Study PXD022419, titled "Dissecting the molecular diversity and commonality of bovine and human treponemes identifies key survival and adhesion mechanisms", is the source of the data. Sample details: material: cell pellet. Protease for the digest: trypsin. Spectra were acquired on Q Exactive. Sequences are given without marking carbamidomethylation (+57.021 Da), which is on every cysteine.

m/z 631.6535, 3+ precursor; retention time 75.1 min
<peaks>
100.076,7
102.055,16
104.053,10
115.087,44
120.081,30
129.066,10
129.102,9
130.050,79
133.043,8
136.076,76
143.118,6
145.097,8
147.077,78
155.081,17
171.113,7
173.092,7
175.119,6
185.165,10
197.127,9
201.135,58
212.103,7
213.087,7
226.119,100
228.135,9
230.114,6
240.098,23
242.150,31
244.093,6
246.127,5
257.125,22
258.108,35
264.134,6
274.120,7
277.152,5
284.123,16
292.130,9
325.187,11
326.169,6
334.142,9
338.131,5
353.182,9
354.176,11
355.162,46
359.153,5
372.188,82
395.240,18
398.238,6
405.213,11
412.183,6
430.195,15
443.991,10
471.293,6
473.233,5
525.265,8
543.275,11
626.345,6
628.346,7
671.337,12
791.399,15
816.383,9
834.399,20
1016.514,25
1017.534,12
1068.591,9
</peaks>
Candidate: ATEQIQYILQTMTPQQ
Reliability: firm
Alternatives: none
Mods: none | Formula: C82H133N21O28S | Calculated mass: 1891.9350 Da | Intensity explained: 66% | Precursor neutral mass: 1891.939 Da | Residues whose order the peaks leave open: A1-T2, E3-Q4, I8-M12, P14-Q15
Peak labels:
147.077  y(1)
372.188  y(3)
473.233  y(4)
173.092  b(2)
430.195  b(4)
543.275  b(5)
671.337  b(6)
834.399  b(7)
129.066  y(1)-H2O
130.050  y(1)-NH3
257.125  y(2)-H2O
258.108  y(2)-NH3
354.176  y(3)-H2O
355.162  y(3)-NH3
155.081  b(2)-H2O
284.123  b(3)-H2O
412.183  b(4)-H2O
525.265  b(5)-H2O
816.383  b(7)-H2O
145.097  a(2)
212.103  QT-H2O internal
226.119  PQ internal
230.114  QT internal
242.150  QI internal
264.134  QY-CO internal
292.130  QY internal
334.142  TMT internal
359.153  TEQ internal
405.213  IQY internal
102.055  imm E
104.053  imm M
136.076  imm Y